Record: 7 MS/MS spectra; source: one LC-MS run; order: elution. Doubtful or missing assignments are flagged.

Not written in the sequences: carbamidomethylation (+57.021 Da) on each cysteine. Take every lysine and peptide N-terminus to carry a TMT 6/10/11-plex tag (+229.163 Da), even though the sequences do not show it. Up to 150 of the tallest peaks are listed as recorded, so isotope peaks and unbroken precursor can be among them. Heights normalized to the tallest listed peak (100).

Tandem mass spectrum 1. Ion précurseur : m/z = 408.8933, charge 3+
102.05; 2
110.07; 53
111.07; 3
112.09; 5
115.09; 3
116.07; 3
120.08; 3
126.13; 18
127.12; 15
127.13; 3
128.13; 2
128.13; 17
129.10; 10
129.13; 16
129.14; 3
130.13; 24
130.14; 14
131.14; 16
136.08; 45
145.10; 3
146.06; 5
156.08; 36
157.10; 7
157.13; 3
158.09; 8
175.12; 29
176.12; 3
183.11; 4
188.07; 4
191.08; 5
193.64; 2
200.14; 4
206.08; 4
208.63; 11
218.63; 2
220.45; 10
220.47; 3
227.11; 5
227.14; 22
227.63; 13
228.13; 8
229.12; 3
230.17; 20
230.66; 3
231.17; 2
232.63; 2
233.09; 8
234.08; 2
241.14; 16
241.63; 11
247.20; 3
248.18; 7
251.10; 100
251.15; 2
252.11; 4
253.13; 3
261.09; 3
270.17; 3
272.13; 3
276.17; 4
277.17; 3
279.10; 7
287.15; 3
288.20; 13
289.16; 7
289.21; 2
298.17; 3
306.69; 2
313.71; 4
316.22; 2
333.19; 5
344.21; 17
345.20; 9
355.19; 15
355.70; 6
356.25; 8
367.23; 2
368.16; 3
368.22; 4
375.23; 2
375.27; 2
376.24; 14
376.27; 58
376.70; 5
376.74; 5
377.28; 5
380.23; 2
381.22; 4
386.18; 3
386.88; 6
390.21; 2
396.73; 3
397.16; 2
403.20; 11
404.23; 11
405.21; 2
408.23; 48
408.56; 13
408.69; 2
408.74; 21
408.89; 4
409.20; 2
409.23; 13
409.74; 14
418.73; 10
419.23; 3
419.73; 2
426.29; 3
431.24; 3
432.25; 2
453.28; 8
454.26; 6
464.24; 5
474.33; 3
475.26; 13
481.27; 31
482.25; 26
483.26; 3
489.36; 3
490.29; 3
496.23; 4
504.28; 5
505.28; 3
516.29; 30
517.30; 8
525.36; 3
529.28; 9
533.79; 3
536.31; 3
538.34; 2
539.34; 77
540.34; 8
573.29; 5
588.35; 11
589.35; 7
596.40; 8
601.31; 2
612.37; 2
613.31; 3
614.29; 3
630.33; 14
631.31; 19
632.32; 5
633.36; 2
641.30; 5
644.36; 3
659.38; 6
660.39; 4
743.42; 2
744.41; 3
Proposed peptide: NHLN(deam)LNNR
How sure: 95%
Other candidates: -
Annotation: 110.07 immonium H; 111.07 immonium H isotope; 112.09 immonium R-NH3; 126.13 reporter ion; 127.12 reporter ion; 127.13 reporter ion; 128.13 reporter ion; 128.13 reporter ion; 129.13 reporter ion; 129.14 reporter ion; 130.13 reporter ion; 130.14 reporter ion; 131.14 reporter ion; 158.09 y1-NH3; 175.12 y1; 176.12 y1 isotope; 230.17 whole tag; 231.17 whole tag isotope; 232.63 b2-NH3++; 241.14 b2++; 272.13 y2-NH3; 289.16 y2; 316.22 a1; 344.21 b1; 355.19 b4++; 355.70 b4++ isotope; 386.18 y3-NH3; 403.20 y3; 408.89 precursor+++; 453.28 a2; 464.24 b2-NH3; 481.27 b2; 516.29 y4; 517.30 y4 isotope; 614.29 y5-NH3; 631.31 y5; 632.32 y5 isotope; 744.41 y6

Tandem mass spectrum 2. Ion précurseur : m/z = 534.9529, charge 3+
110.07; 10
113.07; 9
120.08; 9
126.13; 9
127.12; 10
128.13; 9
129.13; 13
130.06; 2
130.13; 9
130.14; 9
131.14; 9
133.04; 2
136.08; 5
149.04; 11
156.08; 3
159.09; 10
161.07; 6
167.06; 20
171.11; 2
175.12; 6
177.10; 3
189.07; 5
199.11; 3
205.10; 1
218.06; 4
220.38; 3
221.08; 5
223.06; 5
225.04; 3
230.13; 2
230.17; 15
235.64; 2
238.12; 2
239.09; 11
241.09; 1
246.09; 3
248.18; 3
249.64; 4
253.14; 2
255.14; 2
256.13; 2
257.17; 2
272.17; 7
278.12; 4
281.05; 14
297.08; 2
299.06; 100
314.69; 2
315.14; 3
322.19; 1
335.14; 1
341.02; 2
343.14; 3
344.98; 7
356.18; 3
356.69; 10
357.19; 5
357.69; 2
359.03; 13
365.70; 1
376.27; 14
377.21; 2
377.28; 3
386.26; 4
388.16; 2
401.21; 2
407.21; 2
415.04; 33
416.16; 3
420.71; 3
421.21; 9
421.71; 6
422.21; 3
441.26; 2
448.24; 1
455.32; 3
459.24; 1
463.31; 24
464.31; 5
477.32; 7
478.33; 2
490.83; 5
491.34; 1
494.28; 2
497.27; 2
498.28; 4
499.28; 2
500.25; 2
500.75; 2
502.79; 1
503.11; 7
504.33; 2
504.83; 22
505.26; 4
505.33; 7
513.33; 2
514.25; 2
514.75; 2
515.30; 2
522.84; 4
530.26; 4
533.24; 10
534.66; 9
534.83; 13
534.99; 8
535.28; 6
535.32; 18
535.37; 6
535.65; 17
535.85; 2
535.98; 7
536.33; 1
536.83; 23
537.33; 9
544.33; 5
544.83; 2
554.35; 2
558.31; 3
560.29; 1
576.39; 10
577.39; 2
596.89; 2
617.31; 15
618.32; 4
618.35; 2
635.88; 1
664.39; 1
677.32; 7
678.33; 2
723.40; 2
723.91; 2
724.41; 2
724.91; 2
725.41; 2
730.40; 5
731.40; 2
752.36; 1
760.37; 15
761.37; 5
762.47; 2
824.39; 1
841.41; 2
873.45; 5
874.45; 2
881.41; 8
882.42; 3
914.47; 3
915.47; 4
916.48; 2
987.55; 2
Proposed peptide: VNDSDLIGTHFR
How sure: 55%
Other candidates: something else (confidence 45%)
Annotation: 110.07 immonium H; 120.08 immonium F; 126.13 reporter ion; 127.12 reporter ion; 128.13 reporter ion; 129.13 reporter ion; 130.13 reporter ion; 130.14 reporter ion; 131.14 reporter ion; 175.12 y1; 230.13 y3++; 230.17 whole tag; 322.19 y2; 365.70 y6++; 459.24 y3; 558.31 b3; 560.29 y4; 617.31 y5; 618.32 y5 isotope; 730.40 y6; 731.40 y6 isotope; 760.37 b5; 761.37 b5 isotope; 873.45 b6; 874.45 b6 isotope

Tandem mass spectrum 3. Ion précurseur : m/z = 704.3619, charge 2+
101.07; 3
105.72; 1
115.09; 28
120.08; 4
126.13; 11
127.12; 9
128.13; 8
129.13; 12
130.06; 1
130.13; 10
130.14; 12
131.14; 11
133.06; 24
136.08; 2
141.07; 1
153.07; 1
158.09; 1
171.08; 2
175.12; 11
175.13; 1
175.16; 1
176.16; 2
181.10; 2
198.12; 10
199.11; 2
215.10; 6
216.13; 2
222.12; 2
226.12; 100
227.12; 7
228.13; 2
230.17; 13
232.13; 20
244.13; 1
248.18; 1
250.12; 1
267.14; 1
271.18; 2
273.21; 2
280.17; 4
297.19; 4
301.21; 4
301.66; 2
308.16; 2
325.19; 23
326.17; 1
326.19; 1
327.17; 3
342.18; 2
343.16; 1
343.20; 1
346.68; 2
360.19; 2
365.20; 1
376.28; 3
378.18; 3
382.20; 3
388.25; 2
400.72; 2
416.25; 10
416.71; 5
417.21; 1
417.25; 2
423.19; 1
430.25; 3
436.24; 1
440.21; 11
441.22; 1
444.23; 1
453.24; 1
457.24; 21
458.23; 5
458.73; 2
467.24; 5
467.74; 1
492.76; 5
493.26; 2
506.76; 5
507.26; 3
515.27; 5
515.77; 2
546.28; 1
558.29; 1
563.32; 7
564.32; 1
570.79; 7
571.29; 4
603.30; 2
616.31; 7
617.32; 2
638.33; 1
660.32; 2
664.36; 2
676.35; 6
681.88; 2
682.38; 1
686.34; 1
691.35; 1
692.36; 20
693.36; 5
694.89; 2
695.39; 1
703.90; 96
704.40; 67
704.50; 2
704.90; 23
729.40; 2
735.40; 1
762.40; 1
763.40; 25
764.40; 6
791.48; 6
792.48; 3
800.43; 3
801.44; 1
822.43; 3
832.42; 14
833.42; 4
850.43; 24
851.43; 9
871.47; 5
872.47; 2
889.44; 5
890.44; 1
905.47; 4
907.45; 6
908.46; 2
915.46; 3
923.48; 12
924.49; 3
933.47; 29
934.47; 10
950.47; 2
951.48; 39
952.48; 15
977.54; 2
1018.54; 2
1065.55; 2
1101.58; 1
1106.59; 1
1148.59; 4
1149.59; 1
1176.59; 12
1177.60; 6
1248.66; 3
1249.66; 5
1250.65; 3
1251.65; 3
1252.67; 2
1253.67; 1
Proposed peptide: WFEASTPQVN
How sure: 99%
Other candidates: -
Annotation: 101.07 immonium Q; 120.08 immonium F; 126.13 reporter ion; 127.12 reporter ion; 128.13 reporter ion; 129.13 reporter ion; 130.13 reporter ion; 130.14 reporter ion; 131.14 reporter ion; 133.06 y1; 181.10 internal-TP-H2O; 198.12 internal-PQ-CO; 199.11 internal-TP; 215.10 y2-NH3; 226.12 internal-PQ; 227.12 internal-PQ isotope; 228.13 internal-QV; 230.17 whole tag; 232.13 y2; 325.19 internal-PQV; 326.19 internal-PQV isotope; 327.17 internal-TPQ; 342.18 y3-H2O; 343.16 y3-NH3; 360.19 y3; 388.25 a1; 416.25 b1; 417.25 b1 isotope; 440.21 y4-NH3; 441.22 y4-NH3 isotope; 457.24 y4; 558.29 y5; 563.32 b2; 564.32 b2 isotope; 664.36 a3; 692.36 b3; 693.36 b3 isotope; 735.40 a4; 763.40 b4; 764.40 b4 isotope; 822.43 a5; 832.42 b5-H2O; 833.42 b5-H2O isotope; 850.43 b5; 851.43 b5 isotope; 923.48 a6; 924.49 a6 isotope; 933.47 b6-H2O; 934.47 b6-H2O isotope; 951.48 b6; 952.48 b6 isotope; 1148.59 a8; 1149.59 a8 isotope; 1176.59 b8; 1177.60 b8 isotope

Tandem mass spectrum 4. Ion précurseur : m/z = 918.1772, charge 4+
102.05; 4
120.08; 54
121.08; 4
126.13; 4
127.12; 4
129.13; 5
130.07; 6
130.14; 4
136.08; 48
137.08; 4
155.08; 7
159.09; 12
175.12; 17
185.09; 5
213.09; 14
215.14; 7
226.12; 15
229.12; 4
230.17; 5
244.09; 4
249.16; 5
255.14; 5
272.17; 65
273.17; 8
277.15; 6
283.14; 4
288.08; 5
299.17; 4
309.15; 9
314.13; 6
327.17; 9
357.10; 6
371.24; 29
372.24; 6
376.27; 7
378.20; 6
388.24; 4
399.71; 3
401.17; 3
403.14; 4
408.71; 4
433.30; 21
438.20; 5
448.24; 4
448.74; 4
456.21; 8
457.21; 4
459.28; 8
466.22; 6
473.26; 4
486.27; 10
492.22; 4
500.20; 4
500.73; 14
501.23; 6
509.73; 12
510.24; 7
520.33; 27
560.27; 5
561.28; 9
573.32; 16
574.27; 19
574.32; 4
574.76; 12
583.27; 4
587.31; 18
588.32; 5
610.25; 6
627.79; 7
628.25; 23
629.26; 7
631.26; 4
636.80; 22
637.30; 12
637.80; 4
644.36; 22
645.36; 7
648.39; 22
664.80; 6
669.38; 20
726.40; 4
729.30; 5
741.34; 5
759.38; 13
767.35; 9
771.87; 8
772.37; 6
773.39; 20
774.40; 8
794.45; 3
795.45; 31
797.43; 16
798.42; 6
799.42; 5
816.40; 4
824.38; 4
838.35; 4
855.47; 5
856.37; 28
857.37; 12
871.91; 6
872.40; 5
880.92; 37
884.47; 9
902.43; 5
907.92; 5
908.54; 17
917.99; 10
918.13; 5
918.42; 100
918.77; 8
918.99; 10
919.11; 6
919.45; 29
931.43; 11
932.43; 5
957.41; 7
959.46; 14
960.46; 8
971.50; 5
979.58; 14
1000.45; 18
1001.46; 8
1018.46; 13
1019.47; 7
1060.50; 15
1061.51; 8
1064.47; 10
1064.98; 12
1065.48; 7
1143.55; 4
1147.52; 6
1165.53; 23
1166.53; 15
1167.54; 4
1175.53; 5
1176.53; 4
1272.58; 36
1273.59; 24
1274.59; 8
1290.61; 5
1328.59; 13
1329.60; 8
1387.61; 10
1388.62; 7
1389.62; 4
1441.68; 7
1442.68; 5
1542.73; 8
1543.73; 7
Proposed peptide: SAANAN(deam)GDSFYLTPGATEGDIDPDTGEWTDVPR
How sure: 99%
Other candidates: -
Annotation: 120.08 immonium F; 121.08 immonium F isotope; 126.13 reporter ion; 127.12 reporter ion; 129.13 reporter ion; 130.14 reporter ion; 136.08 immonium Y; 137.08 immonium Y isotope; 155.08 internal-PG; 159.09 immonium W; 175.12 y1; 185.09 internal-DP-CO; 213.09 internal-DP; 215.14 internal-LT; 226.12 internal-PGA; 229.12 internal-DI; 230.17 whole tag; 244.09 internal-AN(deam)G; 249.16 internal-YL-CO; 255.14 y2-NH3; 272.17 y2; 273.17 y2 isotope; 277.15 internal-YL; 288.08 internal-N(deam)GD; 314.13 internal-PDT; 327.17 internal-TPGA; 371.24 y3; 372.24 y3 isotope; 378.20 internal-YLT; 388.24 b2; 401.17 internal-GDID; 403.14 internal-TEGD; 456.21 internal-PGATE; 457.21 internal-PGATE isotope; 459.28 b3; 486.27 y4; 500.20 internal-PDTGE; 573.32 b4; 574.32 b4 isotope; 587.31 y5; 588.32 y5 isotope; 627.79 y11-H2O++; 636.80 y11++; 637.30 y11++ isotope; 637.80 y11++ 2nd isotope; 644.36 b5; 645.36 b5 isotope; 759.38 b6; 773.39 y6; 774.40 y6 isotope; 816.40 b7; 902.43 y7; 931.43 b8; 932.43 b8 isotope; 959.46 y8; 960.46 y8 isotope; 1000.45 b9-H2O; 1001.46 b9-H2O isotope; 1018.46 b9; 1019.47 b9 isotope; 1060.50 y9; 1061.51 y9 isotope; 1064.47 y20++; 1064.98 y20++ isotope; 1065.48 y20++ 2nd isotope; 1147.52 b10-H2O; 1165.53 b10; 1166.53 b10 isotope; 1167.54 b10 2nd isotope; 1175.53 y10; 1176.53 y10 isotope; 1272.58 y11; 1273.59 y11 isotope; 1274.59 y11 2nd isotope; 1328.59 b11; 1329.60 b11 isotope; 1387.61 y12; 1388.62 y12 isotope; 1389.62 y12 2nd isotope; 1441.68 b12; 1442.68 b12 isotope; 1542.73 b13; 1543.73 b13 isotope

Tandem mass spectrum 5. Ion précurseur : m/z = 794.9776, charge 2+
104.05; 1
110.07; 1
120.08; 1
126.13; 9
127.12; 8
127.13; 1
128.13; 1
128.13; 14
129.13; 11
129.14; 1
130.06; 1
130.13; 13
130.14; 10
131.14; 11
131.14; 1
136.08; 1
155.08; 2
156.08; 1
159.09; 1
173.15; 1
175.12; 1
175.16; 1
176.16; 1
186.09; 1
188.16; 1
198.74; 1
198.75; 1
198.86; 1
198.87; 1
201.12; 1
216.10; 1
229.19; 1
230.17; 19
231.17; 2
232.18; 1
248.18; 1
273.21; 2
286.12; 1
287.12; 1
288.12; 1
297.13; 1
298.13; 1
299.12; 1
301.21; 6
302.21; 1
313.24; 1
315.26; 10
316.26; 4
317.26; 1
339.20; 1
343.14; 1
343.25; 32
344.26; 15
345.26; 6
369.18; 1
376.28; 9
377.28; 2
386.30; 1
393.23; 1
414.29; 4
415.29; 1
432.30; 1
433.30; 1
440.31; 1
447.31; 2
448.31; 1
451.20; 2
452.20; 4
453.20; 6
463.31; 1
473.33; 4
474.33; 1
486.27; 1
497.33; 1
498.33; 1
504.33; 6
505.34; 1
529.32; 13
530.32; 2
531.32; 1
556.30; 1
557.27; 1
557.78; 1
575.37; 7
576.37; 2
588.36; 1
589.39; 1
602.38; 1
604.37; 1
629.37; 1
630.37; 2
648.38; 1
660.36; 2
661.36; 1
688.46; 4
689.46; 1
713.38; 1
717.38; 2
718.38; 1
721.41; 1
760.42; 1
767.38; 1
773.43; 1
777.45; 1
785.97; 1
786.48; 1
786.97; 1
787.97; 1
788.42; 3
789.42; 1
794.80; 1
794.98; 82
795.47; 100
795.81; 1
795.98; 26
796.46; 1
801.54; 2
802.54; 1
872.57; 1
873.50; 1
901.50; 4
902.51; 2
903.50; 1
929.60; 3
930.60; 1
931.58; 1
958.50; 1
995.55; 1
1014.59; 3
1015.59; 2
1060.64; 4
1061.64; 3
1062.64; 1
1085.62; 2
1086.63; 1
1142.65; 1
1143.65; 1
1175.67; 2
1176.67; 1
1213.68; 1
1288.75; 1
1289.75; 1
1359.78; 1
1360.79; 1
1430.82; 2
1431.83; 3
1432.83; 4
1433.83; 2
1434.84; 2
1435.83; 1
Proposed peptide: ALDMGALIAGAK
How sure: 99%
Other candidates: -
Annotation: 104.05 immonium M; 126.13 reporter ion; 127.12 reporter ion; 127.13 reporter ion; 128.13 reporter ion; 128.13 reporter ion; 129.13 reporter ion; 129.14 reporter ion; 130.13 reporter ion; 130.14 reporter ion; 131.14 reporter ion; 131.14 reporter ion; 230.17 whole tag; 231.17 whole tag isotope; 232.18 whole tag 2nd isotope; 273.21 a1; 301.21 b1; 302.21 b1 isotope; 376.28 y1; 377.28 y1 isotope; 386.30 a2; 414.29 b2; 415.29 b2 isotope; 447.31 y2; 448.31 y2 isotope; 504.33 y3; 505.34 y3 isotope; 529.32 b3; 530.32 b3 isotope; 531.32 b3 2nd isotope; 575.37 y4; 576.37 y4 isotope; 660.36 b4; 661.36 b4 isotope; 688.46 y5; 689.46 y5 isotope; 717.38 b5; 718.38 b5 isotope; 760.42 a6; 785.97 precursor-H2O++; 786.48 precursor-H2O++ isotope; 788.42 b6; 789.42 b6 isotope; 794.98 precursor++; 801.54 y6; 802.54 y6 isotope; 872.57 y7; 873.50 a7; 901.50 b7; 902.51 b7 isotope; 929.60 y8; 930.60 y8 isotope; 1014.59 b8; 1015.59 b8 isotope; 1060.64 y9; 1061.64 y9 isotope; 1062.64 y9 2nd isotope; 1085.62 b9; 1086.63 b9 isotope; 1142.65 b10; 1143.65 b10 isotope; 1175.67 y10; 1176.67 y10 isotope; 1213.68 b11; 1288.75 y11; 1289.75 y11 isotope

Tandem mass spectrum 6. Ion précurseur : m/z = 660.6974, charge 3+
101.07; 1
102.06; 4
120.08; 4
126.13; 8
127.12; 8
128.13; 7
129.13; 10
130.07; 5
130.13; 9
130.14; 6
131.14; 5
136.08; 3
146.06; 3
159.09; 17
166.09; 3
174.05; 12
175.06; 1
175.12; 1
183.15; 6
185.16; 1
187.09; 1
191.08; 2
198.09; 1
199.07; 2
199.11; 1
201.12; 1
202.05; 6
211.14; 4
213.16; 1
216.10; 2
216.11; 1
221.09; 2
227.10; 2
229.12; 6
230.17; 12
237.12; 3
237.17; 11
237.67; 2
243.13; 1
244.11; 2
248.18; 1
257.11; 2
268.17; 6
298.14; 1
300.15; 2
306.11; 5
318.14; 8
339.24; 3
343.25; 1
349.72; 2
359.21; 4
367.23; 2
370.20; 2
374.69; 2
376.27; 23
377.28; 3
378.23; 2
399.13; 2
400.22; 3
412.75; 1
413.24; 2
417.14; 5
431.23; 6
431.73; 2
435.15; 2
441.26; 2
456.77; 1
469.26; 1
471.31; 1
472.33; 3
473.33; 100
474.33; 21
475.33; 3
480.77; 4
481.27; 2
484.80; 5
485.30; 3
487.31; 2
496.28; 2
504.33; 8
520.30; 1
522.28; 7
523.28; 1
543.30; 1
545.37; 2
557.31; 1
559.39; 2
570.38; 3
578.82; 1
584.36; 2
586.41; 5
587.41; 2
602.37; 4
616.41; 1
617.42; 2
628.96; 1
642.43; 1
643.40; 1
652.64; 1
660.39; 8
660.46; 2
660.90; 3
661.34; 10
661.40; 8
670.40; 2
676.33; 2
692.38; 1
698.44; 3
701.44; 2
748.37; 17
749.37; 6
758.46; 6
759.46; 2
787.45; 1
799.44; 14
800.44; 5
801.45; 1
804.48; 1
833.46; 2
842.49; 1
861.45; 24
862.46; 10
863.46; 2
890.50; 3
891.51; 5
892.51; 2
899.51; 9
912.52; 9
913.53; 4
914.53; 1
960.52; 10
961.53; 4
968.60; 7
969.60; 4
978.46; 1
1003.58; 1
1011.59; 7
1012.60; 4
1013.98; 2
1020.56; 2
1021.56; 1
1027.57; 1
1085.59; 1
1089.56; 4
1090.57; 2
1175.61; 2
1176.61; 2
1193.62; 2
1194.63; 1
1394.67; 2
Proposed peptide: EYPELVESW(diox)LPK
How sure: 90%
Other candidates: -
Annotation: 102.06 immonium E; 126.13 reporter ion; 127.12 reporter ion; 128.13 reporter ion; 129.13 reporter ion; 130.13 reporter ion; 130.14 reporter ion; 131.14 reporter ion; 136.08 immonium Y; 159.09 immonium W; 183.15 internal-LP-CO; 185.16 internal-LV-CO; 199.11 internal-PE-CO; 201.12 internal-VE-CO; 211.14 internal-LP; 213.16 internal-LV; 227.10 internal-PE; 229.12 internal-VE; 230.17 whole tag; 237.17 y2++; 237.67 y2++ isotope; 243.13 internal-EL; 306.11 internal-SW(diox); 359.21 b1; 376.27 y1; 377.28 y1 isotope; 417.14 internal-ESW(diox)-H2O; 435.15 internal-ESW(diox); 473.33 y2; 474.33 y2 isotope; 475.33 y2 2nd isotope; 522.28 b2; 523.28 b2 isotope; 586.41 y3; 587.41 y3 isotope; 748.37 b4; 749.37 b4 isotope; 787.45 y4-NH3; 804.48 y4; 833.46 a5; 861.45 b5; 862.46 b5 isotope; 863.46 b5 2nd isotope; 891.51 y5; 892.51 y5 isotope; 960.52 b6; 961.53 b6 isotope; 1020.56 y6; 1021.56 y6 isotope; 1089.56 b7; 1090.57 b7 isotope; 1394.67 b9

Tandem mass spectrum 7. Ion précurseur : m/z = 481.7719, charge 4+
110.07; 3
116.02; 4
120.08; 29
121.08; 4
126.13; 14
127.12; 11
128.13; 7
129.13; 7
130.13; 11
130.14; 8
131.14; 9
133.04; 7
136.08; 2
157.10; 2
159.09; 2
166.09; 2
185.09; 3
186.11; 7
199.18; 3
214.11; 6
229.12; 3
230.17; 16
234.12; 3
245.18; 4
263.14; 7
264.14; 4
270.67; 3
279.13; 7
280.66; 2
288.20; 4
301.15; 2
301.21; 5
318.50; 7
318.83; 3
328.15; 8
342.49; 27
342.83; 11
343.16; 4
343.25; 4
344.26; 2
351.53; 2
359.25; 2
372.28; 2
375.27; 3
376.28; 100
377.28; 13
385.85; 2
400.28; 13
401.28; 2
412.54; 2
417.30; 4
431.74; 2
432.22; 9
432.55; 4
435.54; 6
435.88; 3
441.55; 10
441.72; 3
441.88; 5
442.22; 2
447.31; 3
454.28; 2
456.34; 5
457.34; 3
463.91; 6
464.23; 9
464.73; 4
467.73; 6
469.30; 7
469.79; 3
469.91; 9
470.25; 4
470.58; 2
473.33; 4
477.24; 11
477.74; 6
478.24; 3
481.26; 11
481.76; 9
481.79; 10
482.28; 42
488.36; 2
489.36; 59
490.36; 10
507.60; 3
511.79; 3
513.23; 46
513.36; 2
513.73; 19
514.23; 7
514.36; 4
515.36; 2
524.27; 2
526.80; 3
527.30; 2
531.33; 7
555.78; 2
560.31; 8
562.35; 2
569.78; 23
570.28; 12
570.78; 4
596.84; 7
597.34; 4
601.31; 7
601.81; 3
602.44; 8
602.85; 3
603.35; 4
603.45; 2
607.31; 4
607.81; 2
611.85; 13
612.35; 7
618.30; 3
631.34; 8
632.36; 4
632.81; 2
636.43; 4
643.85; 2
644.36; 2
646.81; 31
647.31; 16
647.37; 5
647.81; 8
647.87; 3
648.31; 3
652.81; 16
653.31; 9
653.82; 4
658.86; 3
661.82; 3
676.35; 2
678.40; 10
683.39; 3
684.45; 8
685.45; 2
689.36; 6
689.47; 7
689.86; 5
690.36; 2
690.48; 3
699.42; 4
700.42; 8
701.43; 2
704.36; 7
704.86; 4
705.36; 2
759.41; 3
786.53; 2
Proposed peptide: AVCAAGIDLPSLIK plus a calcium ion in place of two protons (+37.947 Da), site not determined
How sure: 90%
Other candidates: -
Annotation: 126.13 reporter ion; 127.12 reporter ion; 128.13 reporter ion; 129.13 reporter ion; 130.13 reporter ion; 130.14 reporter ion; 131.14 reporter ion; 133.04 immonium C(cam); 230.17 whole tag; 245.18 y2++; 301.21 b1; 359.25 y1-NH3; 372.28 a2; 376.28 y1; 377.28 y1 isotope; 400.28 b2; 401.28 b2 isotope; 489.36 y2; 490.36 y2 isotope; 526.80 y7++; 527.30 y7++ isotope; 560.31 b3; 602.44 y3; 602.85 y9-H2O++; 603.35 a4; 603.45 y3 isotope; 611.85 y9++; 612.35 y9++ isotope; 631.34 b4; 647.37 y10++; 647.87 y10++ isotope; 689.47 y4; 690.48 y4 isotope; 759.41 b6; 786.53 y5

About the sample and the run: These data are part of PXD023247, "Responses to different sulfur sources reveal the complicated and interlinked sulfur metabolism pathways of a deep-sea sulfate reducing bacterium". The material is from Oceanidesulfovibrio marinus. Sample details: run type: fraction series; strain: CS1; material: cells. The protease used was trypsin. Instrument: Q Exactive Plus, HCD.